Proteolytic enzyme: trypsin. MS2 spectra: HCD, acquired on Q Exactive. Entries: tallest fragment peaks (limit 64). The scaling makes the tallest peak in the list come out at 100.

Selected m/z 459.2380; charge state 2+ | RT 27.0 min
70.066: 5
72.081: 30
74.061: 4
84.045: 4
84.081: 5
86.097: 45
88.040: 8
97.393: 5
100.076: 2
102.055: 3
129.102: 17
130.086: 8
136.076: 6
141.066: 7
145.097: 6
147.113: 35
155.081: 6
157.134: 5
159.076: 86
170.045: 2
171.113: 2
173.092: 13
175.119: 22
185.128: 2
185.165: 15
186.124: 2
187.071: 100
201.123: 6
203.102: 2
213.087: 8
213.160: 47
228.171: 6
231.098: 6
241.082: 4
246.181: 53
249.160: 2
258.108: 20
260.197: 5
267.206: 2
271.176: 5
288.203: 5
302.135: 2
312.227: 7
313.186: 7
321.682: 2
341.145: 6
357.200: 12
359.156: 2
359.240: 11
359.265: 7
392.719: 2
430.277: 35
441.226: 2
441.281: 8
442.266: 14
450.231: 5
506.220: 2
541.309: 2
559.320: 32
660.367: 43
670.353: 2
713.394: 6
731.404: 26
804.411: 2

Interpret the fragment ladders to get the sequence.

Precursor at m/z 459.2380 and 2+, hence neutral mass 916.461 Da.

y fragments, read from the C-terminus, starting with one water and one proton (19.018):
y1 175.119: +156.101 = R
y2 288.203: +113.084 = L/I
y3 359.240: +71.037 = A
y4 430.277: +71.037 = A
y5 559.320: +129.043 = E
y6 660.367: +101.047 = T
y7 731.404: +71.037 = A
MH+ exceeds the last y ion by 186.06, corresponding to tentatively W, or A + D, or E + G, order unknown

b series, reading in from the N-terminus, initial value a proton (1.007):
b? 187.071: +186.064 = tentatively W, or A + D, or E + G, order unknown
b? 258.108: +71.037 = A
b? 359.156: +101.048 = T

These steps get as far as <gap 186.064>ATEAALR, leaving the gaps open. Any L could be I.

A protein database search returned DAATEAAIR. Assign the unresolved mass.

DA weighs 186.064, for the gap of 186.064.
Total: 916.461 Da calculated, 916.461 Da from the precursor.

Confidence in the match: 99%
Peak labels:
immonium T: 74.061
immonium E-H2O: 84.045
immonium L/I: 86.097
a1: 88.040
immonium E: 102.055
internal-AT-CO: 145.097
internal-AT-H2O: 155.081
internal-AI-CO: 157.134
a2: 159.076
internal-AT: 173.092
y1: 175.119
internal-AI: 185.128
b2: 187.071
internal-TE-CO: 203.102
internal-TE-H2O: 213.087
internal-TE: 231.098
b3: 258.108
y2-NH3: 271.176
y2: 288.203
internal-ATE: 302.135
y6-H2O 2+: 321.682
b4-H2O: 341.145
y7-H2O 2+: 357.200
b4: 359.156
y3: 359.240
y8-H2O 2+: 392.719
y4: 430.277
prec-H2O 2+: 450.231
y5-H2O: 541.309
y5: 559.320
y6: 660.367
y7-H2O: 713.394
y7: 731.404